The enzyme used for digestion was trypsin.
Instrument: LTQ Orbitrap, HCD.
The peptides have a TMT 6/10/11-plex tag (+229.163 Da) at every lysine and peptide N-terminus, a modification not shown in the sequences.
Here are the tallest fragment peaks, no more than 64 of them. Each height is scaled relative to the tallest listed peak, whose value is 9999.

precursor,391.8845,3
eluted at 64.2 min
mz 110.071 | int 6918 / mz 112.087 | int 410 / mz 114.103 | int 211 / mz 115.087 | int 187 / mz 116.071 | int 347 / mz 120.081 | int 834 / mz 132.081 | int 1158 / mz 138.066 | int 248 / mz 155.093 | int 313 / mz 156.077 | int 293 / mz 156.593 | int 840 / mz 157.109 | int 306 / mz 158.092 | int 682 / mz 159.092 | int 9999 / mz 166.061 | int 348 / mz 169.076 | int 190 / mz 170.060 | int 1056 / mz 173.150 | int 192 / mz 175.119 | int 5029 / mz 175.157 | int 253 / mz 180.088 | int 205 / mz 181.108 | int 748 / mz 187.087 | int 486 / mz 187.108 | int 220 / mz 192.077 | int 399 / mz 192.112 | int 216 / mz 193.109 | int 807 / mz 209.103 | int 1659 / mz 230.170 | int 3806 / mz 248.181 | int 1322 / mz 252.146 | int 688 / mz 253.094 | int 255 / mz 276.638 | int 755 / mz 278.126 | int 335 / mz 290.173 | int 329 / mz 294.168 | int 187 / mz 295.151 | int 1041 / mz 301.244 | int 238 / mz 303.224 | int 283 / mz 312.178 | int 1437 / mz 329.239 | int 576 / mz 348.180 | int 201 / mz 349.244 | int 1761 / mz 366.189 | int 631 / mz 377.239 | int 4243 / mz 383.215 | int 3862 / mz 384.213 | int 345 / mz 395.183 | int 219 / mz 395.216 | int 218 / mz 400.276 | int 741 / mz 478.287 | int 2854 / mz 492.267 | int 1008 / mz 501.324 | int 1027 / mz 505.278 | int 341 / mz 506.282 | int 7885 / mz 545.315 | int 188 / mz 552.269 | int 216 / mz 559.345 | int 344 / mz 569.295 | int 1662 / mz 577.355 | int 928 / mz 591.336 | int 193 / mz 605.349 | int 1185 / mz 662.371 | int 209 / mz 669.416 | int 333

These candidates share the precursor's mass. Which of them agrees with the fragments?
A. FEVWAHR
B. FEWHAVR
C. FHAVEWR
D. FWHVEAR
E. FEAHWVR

FEVWAHR (A). Matched b and y ions by option: 9 for A, 3 for B, 2 for C, 2 for D and 3 for E.

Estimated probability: 0.99
Interpreted peaks: 110.07 is Imm-H | 112.09 is Imm-R-17 | 120.08 is Imm-F | 156.59 is y2(2+) | 157.11 is y1-18 | 158.09 is y1-17 | 159.09 is Imm-W | 175.12 is y1 | 181.11 is int(AH-28) | 192.11 is y3(2+) | 209.10 is int(AH) | 230.17 is cleaved tag | 276.64 is y4-17(2+) | 294.17 is y2-18 | 295.15 is y2-17 | 312.18 is y2 | 349.24 is a1 | 366.19 is y3-17 | 377.24 is b1 | 383.22 is y3 | 395.18 is int(WAH) | 478.29 is a2 | 506.28 is b2 | 552.27 is y4-17 | 569.30 is y4 | 577.36 is a3 | 605.35 is b3